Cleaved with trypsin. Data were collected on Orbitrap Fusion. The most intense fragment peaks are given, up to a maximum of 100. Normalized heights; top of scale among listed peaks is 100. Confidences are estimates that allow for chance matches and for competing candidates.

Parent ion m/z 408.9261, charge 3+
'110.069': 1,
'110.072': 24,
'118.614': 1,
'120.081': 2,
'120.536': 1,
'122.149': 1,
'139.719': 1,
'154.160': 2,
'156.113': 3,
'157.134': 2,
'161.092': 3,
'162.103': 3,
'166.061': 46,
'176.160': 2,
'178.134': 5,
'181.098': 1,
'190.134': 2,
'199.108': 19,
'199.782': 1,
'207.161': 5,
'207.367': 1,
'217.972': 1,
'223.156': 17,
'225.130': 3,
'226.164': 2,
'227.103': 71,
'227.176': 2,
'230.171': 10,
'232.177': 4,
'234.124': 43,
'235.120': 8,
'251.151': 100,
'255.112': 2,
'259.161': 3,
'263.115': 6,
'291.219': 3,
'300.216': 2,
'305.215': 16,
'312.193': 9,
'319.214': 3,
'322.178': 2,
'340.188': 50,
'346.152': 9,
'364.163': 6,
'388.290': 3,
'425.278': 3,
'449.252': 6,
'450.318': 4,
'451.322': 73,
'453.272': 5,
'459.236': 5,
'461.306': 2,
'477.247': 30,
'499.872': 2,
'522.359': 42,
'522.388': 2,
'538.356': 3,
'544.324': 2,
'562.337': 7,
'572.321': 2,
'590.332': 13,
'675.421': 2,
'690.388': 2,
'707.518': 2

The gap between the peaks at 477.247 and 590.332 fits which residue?
Observed 113.085, residue mass 113.084, matched to leucine or isoleucine (L/I).

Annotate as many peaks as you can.
* 451.322 = y1
* 226.164 = y1 2+
* 522.359 = y2
* 251.151 = b2
* 477.247 = b4
* 590.332 = b5
* 459.236 = b4-H2O
* 572.321 = b5-H2O
* 223.156 = a2
* 449.252 = a4
* 562.337 = a5
* 199.108 = int(PE-CO)
* 227.103 = int(PE)
* 227.176 = int(LL)
* 235.120 = int(HP)
* 322.178 = int(PEL-H2O)
* 340.188 = int(PEL)
* 346.152 = int(HPE-H2O)
* 364.163 = int(HPE)
* 453.272 = int(PELL)
* 110.072 = immonium H
* 305.215 = tag ion

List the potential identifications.
- IHPELLAK(tmtpro) - 98%

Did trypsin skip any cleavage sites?
Zero missed sites.

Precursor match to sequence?
theoretical_mz=408.9260; error=+0.2 ppm.